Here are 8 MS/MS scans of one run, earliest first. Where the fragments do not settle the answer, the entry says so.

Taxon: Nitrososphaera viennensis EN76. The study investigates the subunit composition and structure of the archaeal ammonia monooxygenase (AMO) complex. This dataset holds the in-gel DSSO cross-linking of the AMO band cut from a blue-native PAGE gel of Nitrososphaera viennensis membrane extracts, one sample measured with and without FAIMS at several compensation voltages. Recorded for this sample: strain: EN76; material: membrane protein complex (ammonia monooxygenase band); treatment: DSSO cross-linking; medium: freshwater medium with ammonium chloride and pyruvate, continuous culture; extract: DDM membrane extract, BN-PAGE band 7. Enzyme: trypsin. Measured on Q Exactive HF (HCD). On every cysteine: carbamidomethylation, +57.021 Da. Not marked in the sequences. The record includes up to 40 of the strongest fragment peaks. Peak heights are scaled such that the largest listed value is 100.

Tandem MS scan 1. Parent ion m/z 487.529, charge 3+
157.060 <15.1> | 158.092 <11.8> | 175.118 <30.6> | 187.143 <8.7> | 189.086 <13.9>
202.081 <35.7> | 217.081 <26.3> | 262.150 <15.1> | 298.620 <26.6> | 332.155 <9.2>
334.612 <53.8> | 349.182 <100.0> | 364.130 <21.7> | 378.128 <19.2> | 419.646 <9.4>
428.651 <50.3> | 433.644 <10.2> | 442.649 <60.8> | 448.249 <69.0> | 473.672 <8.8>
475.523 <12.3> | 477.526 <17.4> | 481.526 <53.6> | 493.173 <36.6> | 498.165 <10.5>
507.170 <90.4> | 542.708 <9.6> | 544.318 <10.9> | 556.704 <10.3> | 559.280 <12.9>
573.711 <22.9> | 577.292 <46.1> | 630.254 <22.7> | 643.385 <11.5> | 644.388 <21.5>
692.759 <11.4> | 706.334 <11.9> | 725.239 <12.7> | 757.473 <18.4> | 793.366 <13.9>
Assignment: SNLAEDSEEVSSR with a calcium ion in place of two protons (+37.947 Da) (unlocalised)
Reliability: 90%
Not ruled out: -
Ion assignments: y1-NH3 at 158.09; y1 at 175.12; internal-SE-CO at 189.09; b2 at 202.08; internal-SE at 217.08; y2 at 262.15; y3-NH3 at 332.16; y3 at 349.18; y4 at 448.25; y8++ at 473.67; prec-H2O+++ at 481.53; y5-H2O at 559.28; y10++ at 573.71; y5 at 577.29; y11++ at 630.25; y6 at 706.33; y7 at 793.37

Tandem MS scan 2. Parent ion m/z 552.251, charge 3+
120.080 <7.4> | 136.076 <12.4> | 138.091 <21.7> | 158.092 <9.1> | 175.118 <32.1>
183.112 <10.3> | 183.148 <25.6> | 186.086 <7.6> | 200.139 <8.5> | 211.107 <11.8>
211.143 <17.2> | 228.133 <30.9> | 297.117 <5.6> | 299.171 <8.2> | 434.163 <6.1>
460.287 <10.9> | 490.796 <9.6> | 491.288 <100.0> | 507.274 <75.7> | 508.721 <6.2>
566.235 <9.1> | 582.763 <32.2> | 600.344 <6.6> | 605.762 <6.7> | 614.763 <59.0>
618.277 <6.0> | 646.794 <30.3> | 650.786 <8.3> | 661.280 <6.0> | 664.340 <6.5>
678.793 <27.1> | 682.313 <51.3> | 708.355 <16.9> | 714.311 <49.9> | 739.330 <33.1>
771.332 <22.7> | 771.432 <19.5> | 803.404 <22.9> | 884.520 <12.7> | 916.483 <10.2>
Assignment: LNAGAPDGSADSM[+15.9949]AALR plus a sodium ion in place of a proton (+21.982 Da), site not determined
Reliability: 90%
Not ruled out: -
Ion assignments: y1-NH3 at 158.09; y1 at 175.12; a2 at 200.14; b2-NH3 at 211.11; b2 at 228.13; b3 at 299.17; y10++ at 508.72; y11++ at 566.24; y12-CH4SO++ at 582.76; y6-CH4SO at 600.34; y12-H2O++ at 605.76; y12++ at 614.76; y14-CH4SO++ at 646.79; y6 at 664.34; y14++ at 678.79; y15-CH4SO++ at 682.31; y15++ at 714.31; y16-CH4SO++ at 739.33; y16++ at 771.33

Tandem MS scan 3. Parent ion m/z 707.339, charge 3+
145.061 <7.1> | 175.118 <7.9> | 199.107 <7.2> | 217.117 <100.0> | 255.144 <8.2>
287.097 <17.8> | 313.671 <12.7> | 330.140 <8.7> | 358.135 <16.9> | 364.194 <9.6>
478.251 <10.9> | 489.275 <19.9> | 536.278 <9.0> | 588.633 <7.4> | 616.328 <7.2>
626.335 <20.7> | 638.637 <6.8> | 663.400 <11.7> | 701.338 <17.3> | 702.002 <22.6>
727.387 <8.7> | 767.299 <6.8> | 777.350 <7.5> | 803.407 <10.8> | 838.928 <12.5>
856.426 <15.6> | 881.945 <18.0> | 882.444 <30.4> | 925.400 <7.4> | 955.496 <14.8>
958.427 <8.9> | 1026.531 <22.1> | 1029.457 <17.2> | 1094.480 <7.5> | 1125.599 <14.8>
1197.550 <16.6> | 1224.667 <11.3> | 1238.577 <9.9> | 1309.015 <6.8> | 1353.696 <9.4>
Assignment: N[+0.9840]GNASAGGHEVVAVETHAVSGR
Reliability: 90%
Not ruled out: NGN[+0.9840]ASAGGHEVVAVETHAVSGR, probability 5%
Localization is not certain.
Modifications: deamidation on N1
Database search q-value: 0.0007
Ion assignments, taking the likeliest candidate: a2 at 145.06; y1 at 175.12; b3 at 287.10; y6++ at 313.67; a4 at 330.14; b4 at 358.14; y7++ at 364.19; y9++ at 478.25; y5 at 489.28; y6 at 626.34; prec-H2O+++ at 701.34; y7 at 727.39; b9 at 767.30; y8 at 856.43; y18++ at 881.95; y18++ isotope at 882.44; y9 at 955.50; y10 at 1026.53; b12 at 1094.48; y11 at 1125.60; y12 at 1224.67; y13 at 1353.70

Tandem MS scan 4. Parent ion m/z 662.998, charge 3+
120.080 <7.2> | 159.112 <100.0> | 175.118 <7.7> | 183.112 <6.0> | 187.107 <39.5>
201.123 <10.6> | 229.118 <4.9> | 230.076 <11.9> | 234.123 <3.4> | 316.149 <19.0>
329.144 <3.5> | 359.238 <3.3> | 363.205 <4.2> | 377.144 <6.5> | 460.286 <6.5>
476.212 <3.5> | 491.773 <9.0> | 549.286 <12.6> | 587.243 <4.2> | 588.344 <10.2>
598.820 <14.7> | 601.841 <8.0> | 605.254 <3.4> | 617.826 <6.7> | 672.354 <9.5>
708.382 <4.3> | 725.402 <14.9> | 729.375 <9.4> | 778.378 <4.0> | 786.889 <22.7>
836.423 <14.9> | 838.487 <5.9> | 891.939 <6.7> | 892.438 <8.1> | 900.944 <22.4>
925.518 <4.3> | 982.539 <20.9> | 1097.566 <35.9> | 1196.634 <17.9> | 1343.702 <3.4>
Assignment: SVEVDNFVDGSLHQTAIR
Reliability: 99%
Not ruled out: -
Modifications: none
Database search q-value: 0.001
Ion assignments: Imm-F at 120.08; a2 at 159.11; y1 at 175.12; internal-SL-H2O at 183.11; b2 at 187.11; internal-SL at 201.12; internal-VE at 229.12; internal-DN at 230.08; b3 at 316.15; internal-VDN at 329.14; y3 at 359.24; y6++ at 363.21; internal-DNF at 377.14; y4 at 460.29; internal-VDNF at 476.21; y9++ at 491.77; y10++ at 549.29; y5 at 588.34; y11++ at 598.82; y12++ at 672.35; y6-NH3 at 708.38; y6 at 725.40; y13++ at 729.38; y14-NH3++ at 778.38; y14++ at 786.89; y15++ at 836.42; y7 at 838.49; y16-H2O++ at 891.94; y16-NH3++ at 892.44; y16++ at 900.94; y8 at 925.52; y9 at 982.54; y10 at 1097.57; y11 at 1196.63; y12 at 1343.70

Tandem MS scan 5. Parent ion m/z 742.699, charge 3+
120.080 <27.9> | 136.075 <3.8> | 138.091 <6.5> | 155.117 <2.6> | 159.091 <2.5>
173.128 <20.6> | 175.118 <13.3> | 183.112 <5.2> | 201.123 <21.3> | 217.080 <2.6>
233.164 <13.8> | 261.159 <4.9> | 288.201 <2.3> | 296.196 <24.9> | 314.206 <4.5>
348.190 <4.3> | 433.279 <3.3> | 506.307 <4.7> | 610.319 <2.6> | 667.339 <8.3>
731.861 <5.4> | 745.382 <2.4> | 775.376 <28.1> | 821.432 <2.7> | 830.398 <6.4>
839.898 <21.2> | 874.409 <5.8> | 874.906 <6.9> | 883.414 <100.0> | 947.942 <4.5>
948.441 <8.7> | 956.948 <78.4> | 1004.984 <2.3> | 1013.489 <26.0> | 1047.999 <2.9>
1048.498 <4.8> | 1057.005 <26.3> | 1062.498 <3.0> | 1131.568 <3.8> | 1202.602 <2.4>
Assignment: LSLFSESENAGNRWEFLAR
Reliability: 99%
Not ruled out: -
Modifications: none
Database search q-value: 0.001
Ion assignments: Imm-F at 120.08; Imm-W at 159.09; a2 at 173.13; y1 at 175.12; b2-H2O at 183.11; b2 at 201.12; internal-SE at 217.08; internal-LF-CO at 233.16; internal-LF at 261.16; b3-H2O at 296.20; b3 at 314.21; internal-SLF at 348.19; y4 at 506.31; y10++ at 610.32; y11++ at 667.34; y12++ at 731.86; y13++ at 775.38; y6 at 821.43; y14++ at 839.90; y15-H2O++ at 874.41; y15-NH3++ at 874.91; y15++ at 883.41; y16-H2O++ at 947.94; y16-NH3++ at 948.44; y16++ at 956.95; y17-NH3++ at 1004.98; y17++ at 1013.49; y18-H2O++ at 1048.00; y18-NH3++ at 1048.50; y18++ at 1057.01; y9-NH3 at 1131.57; y10-NH3 at 1202.60

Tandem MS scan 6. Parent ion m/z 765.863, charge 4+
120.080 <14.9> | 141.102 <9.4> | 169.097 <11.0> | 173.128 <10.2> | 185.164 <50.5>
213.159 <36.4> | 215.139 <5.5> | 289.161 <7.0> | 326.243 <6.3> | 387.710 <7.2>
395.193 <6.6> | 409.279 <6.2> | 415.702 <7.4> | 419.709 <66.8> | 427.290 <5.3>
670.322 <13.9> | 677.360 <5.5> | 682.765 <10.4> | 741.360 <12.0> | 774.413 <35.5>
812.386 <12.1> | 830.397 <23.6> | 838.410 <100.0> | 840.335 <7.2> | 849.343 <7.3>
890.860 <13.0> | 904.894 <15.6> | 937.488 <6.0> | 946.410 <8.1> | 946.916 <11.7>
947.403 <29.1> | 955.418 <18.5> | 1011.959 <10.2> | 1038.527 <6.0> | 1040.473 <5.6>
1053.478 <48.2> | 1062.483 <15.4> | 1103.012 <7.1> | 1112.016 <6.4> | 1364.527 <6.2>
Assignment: VILTVTDPSADSNPGSTDTITVPAFQM[+15.9949]TK plus a calcium ion in place of two protons (+37.947 Da), site not determined
Reliability: 40%
Not ruled out: -
Ion assignments: Imm-F at 120.08; internal-PA-CO at 141.10; internal-PA at 169.10; a2 at 185.16; b2 at 213.16; internal-LT at 215.14; b3 at 326.24; y7-CH4SO++ at 387.71; y3 at 395.19; b4-H2O at 409.28; y7++ at 419.71; b4 at 427.29; y5 at 670.32; y6-CH4SO at 677.36; y6 at 741.36; y7-CH4SO at 774.41; y7 at 838.41; y9 at 1038.53

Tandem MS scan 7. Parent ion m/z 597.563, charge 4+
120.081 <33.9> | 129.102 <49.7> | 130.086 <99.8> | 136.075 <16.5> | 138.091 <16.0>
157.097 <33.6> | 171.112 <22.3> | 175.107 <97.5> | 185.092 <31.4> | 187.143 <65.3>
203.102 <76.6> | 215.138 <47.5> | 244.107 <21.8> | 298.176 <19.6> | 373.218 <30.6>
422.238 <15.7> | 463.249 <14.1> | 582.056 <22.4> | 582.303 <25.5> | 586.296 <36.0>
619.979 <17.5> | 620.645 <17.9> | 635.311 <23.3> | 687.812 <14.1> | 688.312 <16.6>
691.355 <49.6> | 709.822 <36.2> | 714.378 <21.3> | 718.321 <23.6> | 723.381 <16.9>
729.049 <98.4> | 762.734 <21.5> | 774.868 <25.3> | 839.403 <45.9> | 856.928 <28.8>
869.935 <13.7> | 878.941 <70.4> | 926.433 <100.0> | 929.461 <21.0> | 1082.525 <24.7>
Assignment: TTLTLTPLKPTDVLSSAFGGTTK and a calcium ion in place of two protons (+37.947 Da), position not fixed by the fragments
Reliability: 40%
Not ruled out: -
Ion assignments: Imm-F at 120.08; y1-H2O at 129.10; y1-NH3 at 130.09; y3++ at 175.11; b2-H2O at 185.09; internal-TL-CO at 187.14; b2 at 203.10; internal-TL at 215.14; b3-H2O at 298.18; y5 at 463.25; y17+++ at 586.30; y18+++ at 619.98; y20+++ at 691.36; y14++ at 709.82; y21+++ at 729.05; y22+++ at 762.73; y17-H2O++ at 869.94; y17++ at 878.94; y18++ at 929.46

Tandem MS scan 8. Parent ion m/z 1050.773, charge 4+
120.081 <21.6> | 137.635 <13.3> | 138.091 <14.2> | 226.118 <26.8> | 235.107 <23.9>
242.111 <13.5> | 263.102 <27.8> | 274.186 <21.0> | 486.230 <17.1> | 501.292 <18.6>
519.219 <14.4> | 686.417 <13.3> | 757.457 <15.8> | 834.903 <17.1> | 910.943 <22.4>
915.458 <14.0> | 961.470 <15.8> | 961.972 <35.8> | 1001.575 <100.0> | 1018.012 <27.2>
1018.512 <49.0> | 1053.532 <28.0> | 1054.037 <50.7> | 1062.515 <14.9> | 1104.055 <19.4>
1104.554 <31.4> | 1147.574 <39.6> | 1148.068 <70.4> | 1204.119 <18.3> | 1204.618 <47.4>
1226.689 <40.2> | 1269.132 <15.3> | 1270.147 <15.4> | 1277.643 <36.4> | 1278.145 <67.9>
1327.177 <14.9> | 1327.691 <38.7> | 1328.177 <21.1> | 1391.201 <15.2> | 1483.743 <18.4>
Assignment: DFAGQTLTEVTAGQQVFLSTAITNNQDTPQPFAAIVEVR with a sodium ion in place of a proton (+21.982 Da); the site is not settled
Reliability: 90%
Not ruled out: -
Ion assignments: Imm-F at 120.08; internal-PQ at 226.12; a2 at 235.11; b2 at 263.10; y2 at 274.19; y9++ at 501.29; b5 at 519.22; y6 at 686.42; y7 at 757.46; y16++ at 910.94; y17++ at 961.47; y17++ isotope at 961.97; y9 at 1001.58; y18++ at 1018.01; y18++ isotope at 1018.51; y19++ at 1053.53; y19++ isotope at 1054.04; b10 at 1062.52; y20++ at 1104.06; y20++ isotope at 1104.55; y21++ at 1147.57; y21++ isotope at 1148.07; y22++ at 1204.12; y22++ isotope at 1204.62; y11 at 1226.69; y23-NH3++ at 1269.13; y23++ at 1277.64; y23++ isotope at 1278.15; y24++ at 1327.18; y25++ at 1391.20; y27++ at 1483.74